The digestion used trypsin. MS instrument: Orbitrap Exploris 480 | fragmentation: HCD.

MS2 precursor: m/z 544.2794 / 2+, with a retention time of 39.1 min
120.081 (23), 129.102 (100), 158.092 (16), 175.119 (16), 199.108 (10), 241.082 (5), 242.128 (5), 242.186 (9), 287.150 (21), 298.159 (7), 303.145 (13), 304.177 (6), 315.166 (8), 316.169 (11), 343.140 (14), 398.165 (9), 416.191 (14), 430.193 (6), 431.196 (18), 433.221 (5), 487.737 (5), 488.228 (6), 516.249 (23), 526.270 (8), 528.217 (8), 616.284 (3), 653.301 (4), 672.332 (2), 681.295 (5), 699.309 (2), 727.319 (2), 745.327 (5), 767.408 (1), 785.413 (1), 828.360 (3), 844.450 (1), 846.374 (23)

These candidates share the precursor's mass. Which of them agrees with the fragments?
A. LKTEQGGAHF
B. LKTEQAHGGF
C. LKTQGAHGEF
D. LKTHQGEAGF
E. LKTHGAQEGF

A (LKTEQGGAHF). Tally of matched b and y ions: 8 for A, 6 for B, 4 for C, 4 for D and 4 for E.

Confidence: secure
Peak labels:
  120.081 Imm-F
  242.186 b2
  303.145 y2
  487.737 y9^2+
  488.228 y5
  616.284 y6
  727.319 y7-H2O
  745.327 y7
  767.408 b8-H2O
  785.413 b8
  828.360 y8-H2O
  846.374 y8